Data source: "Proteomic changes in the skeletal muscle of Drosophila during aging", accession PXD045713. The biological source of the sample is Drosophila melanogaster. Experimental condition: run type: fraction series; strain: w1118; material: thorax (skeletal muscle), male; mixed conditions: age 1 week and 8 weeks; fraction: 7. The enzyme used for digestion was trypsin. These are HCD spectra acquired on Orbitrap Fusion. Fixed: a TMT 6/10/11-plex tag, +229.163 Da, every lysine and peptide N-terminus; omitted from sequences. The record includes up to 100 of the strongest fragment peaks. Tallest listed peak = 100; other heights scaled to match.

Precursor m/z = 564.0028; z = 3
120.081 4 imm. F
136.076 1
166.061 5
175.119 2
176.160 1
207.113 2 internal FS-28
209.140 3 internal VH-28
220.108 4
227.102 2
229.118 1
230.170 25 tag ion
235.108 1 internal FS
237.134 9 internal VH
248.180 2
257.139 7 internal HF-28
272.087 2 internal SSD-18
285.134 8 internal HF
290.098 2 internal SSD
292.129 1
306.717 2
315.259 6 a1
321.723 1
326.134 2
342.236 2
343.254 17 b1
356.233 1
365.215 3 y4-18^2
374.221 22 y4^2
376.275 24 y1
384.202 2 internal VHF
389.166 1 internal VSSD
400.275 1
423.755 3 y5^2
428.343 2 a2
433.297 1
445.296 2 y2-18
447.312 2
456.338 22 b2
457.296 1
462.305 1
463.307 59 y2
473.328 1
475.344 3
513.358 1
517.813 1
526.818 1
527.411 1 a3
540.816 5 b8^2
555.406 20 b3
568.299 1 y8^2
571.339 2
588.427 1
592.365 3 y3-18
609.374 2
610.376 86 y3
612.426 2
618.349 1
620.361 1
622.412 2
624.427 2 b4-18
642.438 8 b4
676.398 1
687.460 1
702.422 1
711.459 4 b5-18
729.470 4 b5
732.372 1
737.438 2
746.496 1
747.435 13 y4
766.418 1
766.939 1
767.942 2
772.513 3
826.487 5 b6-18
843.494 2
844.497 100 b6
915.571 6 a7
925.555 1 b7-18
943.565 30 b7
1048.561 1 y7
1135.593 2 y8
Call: LIVSSDVHFSK
P(correct): 99%
Not ruled out: none
Mods: only the fixed ones
Elemental formula: C72[13C]8H130N16[15N]2O21
Theoretical neutral mass: 1688.9867 Da
Bond coverage: 10 of 10
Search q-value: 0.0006
Protein match: Large ribosomal subunit protein eL22 (RpL22, P50887)
Position in protein: 241-251
Protein's organism: Drosophila melanogaster